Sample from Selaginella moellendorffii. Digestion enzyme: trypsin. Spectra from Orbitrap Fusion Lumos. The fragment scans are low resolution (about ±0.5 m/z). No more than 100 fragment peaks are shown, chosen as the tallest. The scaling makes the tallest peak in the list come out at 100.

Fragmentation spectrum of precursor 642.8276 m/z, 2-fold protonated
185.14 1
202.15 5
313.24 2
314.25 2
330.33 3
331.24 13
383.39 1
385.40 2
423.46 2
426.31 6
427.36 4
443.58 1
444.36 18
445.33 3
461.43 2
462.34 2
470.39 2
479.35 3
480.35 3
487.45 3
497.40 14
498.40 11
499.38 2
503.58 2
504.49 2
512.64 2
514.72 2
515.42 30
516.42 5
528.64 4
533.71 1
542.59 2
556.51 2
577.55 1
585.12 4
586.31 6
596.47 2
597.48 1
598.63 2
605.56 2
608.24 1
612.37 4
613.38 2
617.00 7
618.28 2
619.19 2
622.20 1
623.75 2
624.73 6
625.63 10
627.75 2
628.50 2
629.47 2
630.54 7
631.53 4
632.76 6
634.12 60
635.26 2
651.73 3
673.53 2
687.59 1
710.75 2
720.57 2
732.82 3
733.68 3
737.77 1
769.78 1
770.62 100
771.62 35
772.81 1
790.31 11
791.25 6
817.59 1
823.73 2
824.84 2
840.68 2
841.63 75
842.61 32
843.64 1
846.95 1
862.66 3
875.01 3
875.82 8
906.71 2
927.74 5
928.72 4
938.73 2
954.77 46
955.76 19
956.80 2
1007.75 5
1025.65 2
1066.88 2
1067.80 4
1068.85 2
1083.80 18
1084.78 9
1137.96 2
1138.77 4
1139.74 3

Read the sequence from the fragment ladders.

A precursor at m/z 642.8276 with charge 2+ means a neutral mass of 1283.641 Da.

y series | from C-terminus | start H2O + H+ (19.018):
y(n) 423.46: +404.44 = an open gap
y(n) 673.53: +250.07 = a gap (could be C + F, or C + M(+15.99), or H + L/I, or S + Y, in either order)
y(n) 770.62: +97.09 = P
y(n) 841.63: +71.01 = A
y(n) 954.77: +113.14 = L/I
y(n) 1083.80: +129.03 = E
What is left from the last y ion to MH+: 200.85 = a gap (could be N + S, in either order)

From a start of one proton (1.007), the b ions read from the N-terminal end:
b2 202.15: +201.14 = a gap (could be N + S, in either order)
b3 331.24: +129.09 = E
b4 444.36: +113.12 = L/I
b5 515.42: +71.06 = A
b6 612.37: +96.95 = P
b8 862.66: +250.29 = a gap (could be C + F, or C + M(+15.99), or H + L/I, or S + Y, in either order)
b9 1025.65: +162.99 = Y
b10 1138.77: +113.12 = L/I
From the final b ion to the whole peptide (MH+ minus water): 127.87 = K/Q

These singly charged ions give only part of the sequence: <gap 201.14>ELAP<gap 250.29>YL(K/Q). Mass does not tell L from I, so L stands for either.

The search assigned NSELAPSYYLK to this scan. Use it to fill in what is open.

201.14 = NS (calculated 201.075)
250.29 = SY (calculated 250.095)
Total: 1283.640 Da calculated, 1283.641 Da from the precursor.

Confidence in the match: almost certain
Fragment annotation: b(2) 202.15; b(3)-H2O 313.24; b(3) 331.24; y(3) 423.46; b(4)-H2O 426.31; b(4) 444.36; b(4) M+1 445.33; a(5) 487.45; b(5)-H2O 497.40; b(5) 515.42; b(5) M+1 516.42; y(9)++ 542.59; b(6) 612.37; b(6) M+1 613.38; p-H2O++ 634.12; y(5) 673.53; y(6) 770.62; y(6) M+1 771.62; y(7) 841.63; y(7) M+1 842.61; b(8) 862.66; y(8) 954.77; y(8) M+1 955.76; b(9) 1025.65; y(9) 1083.80; y(9) M+1 1084.78; b(10) 1138.77; b(10) M+1 1139.74